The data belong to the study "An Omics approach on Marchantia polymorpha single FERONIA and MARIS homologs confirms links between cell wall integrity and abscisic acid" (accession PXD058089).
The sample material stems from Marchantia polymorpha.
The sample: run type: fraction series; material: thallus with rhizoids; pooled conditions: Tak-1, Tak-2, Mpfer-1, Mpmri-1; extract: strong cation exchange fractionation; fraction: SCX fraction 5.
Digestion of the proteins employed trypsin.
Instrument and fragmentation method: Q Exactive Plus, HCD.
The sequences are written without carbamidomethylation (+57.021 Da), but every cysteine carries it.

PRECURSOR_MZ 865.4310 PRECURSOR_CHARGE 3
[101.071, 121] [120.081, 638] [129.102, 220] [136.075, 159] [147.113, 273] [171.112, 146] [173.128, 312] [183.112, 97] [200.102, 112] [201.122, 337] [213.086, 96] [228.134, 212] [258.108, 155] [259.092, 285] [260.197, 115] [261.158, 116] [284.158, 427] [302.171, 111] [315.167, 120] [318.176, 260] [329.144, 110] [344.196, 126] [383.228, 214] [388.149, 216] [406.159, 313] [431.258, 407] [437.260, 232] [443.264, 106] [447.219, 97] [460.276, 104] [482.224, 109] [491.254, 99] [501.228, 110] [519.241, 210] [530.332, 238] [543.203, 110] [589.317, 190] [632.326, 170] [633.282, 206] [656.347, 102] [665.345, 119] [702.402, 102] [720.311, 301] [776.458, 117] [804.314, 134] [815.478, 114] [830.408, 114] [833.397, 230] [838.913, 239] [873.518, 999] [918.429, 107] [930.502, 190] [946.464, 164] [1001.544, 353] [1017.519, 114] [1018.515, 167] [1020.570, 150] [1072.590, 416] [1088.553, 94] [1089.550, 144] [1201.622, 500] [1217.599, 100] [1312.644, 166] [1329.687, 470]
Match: EEFLIQASPSDQDNFPFVVLGNK
Confidence: confident, 99%
Mods: none
Precursor mass error: +0.4 ppm
Intensity explained: 43%
Bonds covered: 13 of 22
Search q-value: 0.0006
Peak identities: 101.071: immonium Q | 120.081: immonium F | 129.102: y(1)-18 | 147.113: y(1) | 259.092: b(2) | 261.158: y(2) | 318.176: y(3) | 344.196: int. PFV | 388.149: b(3)-18 | 406.159: b(3) | 431.258: y(4) | 437.260: y(8)^2 | 443.264: int. PFVV | 501.228: b(4)-18 | 519.241: b(4) | 530.332: y(5) | 543.203: int. PSDQD | 632.326: b(5) | 776.458: y(7) | 830.408: y(15)-17^2 | 838.913: y(15)^2 | 873.518: y(8) | 1020.570: y(9)